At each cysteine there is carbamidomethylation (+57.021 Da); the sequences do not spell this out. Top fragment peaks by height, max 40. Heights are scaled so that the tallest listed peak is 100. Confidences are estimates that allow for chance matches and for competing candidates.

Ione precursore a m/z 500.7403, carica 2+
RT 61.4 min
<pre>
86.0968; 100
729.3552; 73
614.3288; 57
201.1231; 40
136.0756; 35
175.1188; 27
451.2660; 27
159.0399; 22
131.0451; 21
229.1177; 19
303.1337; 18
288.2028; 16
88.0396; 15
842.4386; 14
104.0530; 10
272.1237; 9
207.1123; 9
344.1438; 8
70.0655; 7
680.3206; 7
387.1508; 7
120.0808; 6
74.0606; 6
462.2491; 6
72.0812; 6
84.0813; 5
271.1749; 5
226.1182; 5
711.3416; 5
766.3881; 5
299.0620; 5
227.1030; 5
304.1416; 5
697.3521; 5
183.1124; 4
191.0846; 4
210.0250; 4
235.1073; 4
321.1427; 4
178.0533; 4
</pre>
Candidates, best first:
* [Carbamyl]-DLDYYLR (90%)
Modifications: carbamylation on the N-terminus
Molecular formula: C45H65N11O15
Calculated mass: 999.4662 Da
Precursor mass error: -0.1 ppm
Intensity explained: 78%
Bonds covered: 6 of 6
From protein: Allophycocyanin beta chain (apcB, Q01952)
Protein positions: 84-90
Protein's organism: Synechocystis sp.
Labelled peaks: imm L/I at 86.0968 | imm D at 88.0396 | a1 at 131.0451 | imm Y at 136.0756 | b1 at 159.0399 | y1 at 175.1188 | internal LD-CO at 201.1231 | internal LD at 229.1177 | y2-NH3 at 271.1749 | b2 at 272.1237 | y2 at 288.2028 | b3 at 387.1508 | y3 at 451.2660 | y4 at 614.3288 | y5-H2O at 711.3416 | y5 at 729.3552 | y6 at 842.4386

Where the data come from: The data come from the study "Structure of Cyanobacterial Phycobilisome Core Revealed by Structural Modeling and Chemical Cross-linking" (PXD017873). Organism(s): Synechocystis sp. PCC 6803 substr. GT-S. Conditions of this sample: treatment: BS3 chemical cross-linking. Protease: trypsin. Mass spectrometer: Q Exactive HF.